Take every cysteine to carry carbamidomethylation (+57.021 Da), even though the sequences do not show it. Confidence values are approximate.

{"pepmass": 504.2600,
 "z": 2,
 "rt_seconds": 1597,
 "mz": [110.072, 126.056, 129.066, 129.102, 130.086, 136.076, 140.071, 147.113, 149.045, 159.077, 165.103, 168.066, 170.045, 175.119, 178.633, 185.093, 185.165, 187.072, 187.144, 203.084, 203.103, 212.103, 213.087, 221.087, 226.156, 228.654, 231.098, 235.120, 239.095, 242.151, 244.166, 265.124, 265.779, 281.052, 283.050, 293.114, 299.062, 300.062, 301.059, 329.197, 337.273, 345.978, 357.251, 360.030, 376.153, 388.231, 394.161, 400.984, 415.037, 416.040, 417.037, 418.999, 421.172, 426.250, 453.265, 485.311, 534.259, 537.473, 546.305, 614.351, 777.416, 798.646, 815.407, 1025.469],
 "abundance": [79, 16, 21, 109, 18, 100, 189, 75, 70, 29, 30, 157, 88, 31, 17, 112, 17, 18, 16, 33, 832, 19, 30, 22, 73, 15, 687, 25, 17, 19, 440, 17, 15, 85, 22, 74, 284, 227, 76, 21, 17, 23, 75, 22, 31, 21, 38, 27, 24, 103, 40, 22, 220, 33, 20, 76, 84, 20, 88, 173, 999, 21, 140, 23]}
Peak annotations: 147.113 y1, 244.166 y2, 357.251 y3, 485.311 y4, 614.351 y5, 777.416 y6, 231.098 b2, 394.161 b3, 129.102 y1-H2O, 130.086 y1-NH3, 226.156 y2-H2O, 213.087 b2-H2O, 376.153 b3-H2O, 203.103 a2, 242.151 int QI, 293.114 int EY, 421.172 int YEQ, 534.259 int YEQI, 136.076 Imm-Y
Proposed peptide: TEYEQIPK 0.90
Theoretical neutral mass: 1006.4971 Da
Precursor error: +8.3 ppm
Intensity explained: 63%
Organism: Homo sapiens
Neutral mass: 1006.505 Da
Order taken from the database: T1-E2

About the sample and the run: The sample was taken from Homo sapiens. These are HCD spectra.